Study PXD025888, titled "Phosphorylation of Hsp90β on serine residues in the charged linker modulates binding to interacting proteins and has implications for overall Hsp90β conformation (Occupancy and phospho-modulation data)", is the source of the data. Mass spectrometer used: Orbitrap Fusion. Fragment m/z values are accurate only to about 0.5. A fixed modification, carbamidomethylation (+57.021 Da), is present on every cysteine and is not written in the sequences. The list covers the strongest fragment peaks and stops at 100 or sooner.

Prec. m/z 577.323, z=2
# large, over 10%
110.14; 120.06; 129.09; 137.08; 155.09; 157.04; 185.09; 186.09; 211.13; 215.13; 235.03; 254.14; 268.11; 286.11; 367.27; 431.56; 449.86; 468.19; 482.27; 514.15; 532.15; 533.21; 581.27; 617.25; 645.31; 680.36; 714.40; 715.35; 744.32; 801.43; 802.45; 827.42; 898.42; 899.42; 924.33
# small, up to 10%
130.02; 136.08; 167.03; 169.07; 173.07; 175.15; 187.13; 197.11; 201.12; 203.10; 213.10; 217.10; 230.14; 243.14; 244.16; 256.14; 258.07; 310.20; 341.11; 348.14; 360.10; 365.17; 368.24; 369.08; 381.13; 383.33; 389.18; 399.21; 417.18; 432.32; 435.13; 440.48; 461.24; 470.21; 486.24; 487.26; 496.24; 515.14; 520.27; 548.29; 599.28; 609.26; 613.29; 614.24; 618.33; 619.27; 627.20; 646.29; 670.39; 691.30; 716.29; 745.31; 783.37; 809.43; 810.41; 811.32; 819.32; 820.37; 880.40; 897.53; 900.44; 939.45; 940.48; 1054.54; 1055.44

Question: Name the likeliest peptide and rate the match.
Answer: VGVPSTMDLVK(+8.01)
Posterior probability: 0.99
Competing matches: none found

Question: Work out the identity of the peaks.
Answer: y1 at 155.09, y2 at 254.14, y3 at 367.27, y4 at 482.27, y5 at 613.29, y6 at 714.40, y7 at 801.43, y8 at 898.42, y8++ at 449.86, y10 at 1054.54, b2 at 157.04, b3 at 256.14, b9 at 900.44, y1-H2O at 137.08, y7-H2O at 783.37, y8-H2O at 880.40, a2 at 129.09, y6 isotope at 715.35, y7 isotope at 802.45, y8 isotope at 899.42, y10 isotope at 1055.44

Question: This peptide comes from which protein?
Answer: ATP-dependent RNA helicase DDX50 (DDX50, Q9BQ39), residues 514 to 524.